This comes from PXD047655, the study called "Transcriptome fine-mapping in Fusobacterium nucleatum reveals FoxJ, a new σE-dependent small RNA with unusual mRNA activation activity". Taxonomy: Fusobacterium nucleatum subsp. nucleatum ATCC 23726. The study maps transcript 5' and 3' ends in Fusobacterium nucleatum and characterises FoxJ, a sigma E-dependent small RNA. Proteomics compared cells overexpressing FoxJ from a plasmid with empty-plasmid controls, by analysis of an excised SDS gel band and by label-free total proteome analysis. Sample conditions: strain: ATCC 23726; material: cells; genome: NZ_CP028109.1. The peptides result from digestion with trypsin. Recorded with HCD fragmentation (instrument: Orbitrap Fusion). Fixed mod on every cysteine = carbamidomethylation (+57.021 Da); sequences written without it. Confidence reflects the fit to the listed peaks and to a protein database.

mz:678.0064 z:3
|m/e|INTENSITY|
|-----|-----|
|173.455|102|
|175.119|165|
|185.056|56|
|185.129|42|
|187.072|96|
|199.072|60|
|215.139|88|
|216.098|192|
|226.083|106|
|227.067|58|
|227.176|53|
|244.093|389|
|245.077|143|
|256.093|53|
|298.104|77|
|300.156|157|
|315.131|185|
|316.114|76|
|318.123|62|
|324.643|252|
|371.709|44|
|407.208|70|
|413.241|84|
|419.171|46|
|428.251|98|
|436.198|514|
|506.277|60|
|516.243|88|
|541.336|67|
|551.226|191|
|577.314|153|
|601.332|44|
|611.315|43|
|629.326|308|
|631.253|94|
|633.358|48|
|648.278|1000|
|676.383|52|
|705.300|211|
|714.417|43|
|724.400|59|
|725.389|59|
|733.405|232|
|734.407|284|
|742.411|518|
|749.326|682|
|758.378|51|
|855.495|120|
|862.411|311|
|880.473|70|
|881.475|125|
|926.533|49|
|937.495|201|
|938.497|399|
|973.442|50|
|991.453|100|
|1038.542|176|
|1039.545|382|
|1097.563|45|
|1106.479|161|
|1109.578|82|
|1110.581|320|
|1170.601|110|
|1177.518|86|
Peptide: NSKGEILLADEITPDTCR
Estimated confidence: 99%
PTMs: only the fixed ones; Monoisotopic mass: 2030.9943 Da; Backbone bonds with an ion: 12 of 17; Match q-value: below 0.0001; From protein: Phosphoribosylaminoimidazole-succinocarboxamide synthase (purC, Q8REV1); Location: 183-200; Taxon: Fusobacterium nucleatum; Residues the ladder does not order: N1-E5, T16-C17
Identified fragments:
175.119 → y1
185.056 → b2-NH3
185.129 → internal LA
187.072 → internal GE
215.139 → internal IT
227.067 → internal DE-H2O
227.176 → internal IL
245.077 → internal DE
298.104 → internal ADE-H2O
300.156 → internal GEI
316.114 → internal ADE
318.123 → y2-NH3
324.643 → y5++
371.709 → b7++
413.241 → internal GEIL
419.171 → y3-NH3
428.251 → b8++
436.198 → y3
516.243 → b5
551.226 → y4
601.332 → a6
611.315 → b6-H2O
629.326 → b6
631.253 → y5-NH3
648.278 → y5
714.417 → a7
724.400 → b7-H2O
725.389 → b7-NH3
742.411 → b7
749.326 → y6
855.495 → b8
862.411 → y7
926.533 → b9
973.442 → y8-H2O
991.453 → y8
1106.479 → y9
1170.601 → b11
1177.518 → y10
Probable co-eluting peptide: NEATGFGVAVTMR, charge 2, m/z 676.84; its peaks: b2 244.093, b3 315.131, y3 407.208, y4 506.277, y5 577.314, y6 676.383, y7 733.405, y8 880.473, y9 937.495, y10 1038.542, y11 1109.578